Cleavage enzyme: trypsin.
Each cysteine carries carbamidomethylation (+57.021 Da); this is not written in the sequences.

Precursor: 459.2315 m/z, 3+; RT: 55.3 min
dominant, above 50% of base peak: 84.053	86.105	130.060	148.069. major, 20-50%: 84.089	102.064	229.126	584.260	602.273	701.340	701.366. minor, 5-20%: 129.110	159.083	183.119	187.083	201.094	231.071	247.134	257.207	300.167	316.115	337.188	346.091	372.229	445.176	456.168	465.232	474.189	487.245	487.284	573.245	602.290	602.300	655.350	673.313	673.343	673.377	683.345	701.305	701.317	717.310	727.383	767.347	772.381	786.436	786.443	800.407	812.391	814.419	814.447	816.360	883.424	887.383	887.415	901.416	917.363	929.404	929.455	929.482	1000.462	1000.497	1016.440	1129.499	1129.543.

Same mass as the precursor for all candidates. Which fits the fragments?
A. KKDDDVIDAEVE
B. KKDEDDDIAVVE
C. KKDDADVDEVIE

Selected: A, KKDDDVIDAEVE. Matched fragment ions of the b and y series: 10 for A, 3 for B and 6 for C.

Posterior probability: 99%
What each peak is:
y2 247.134
b3 372.229
b8(2+) 465.232
b4 487.245
b5-18 584.260
b5 602.273
b6-18 683.345
b6 701.340
a7 786.436
b7 814.419
b8 929.455
b9 1000.497
b10 1129.543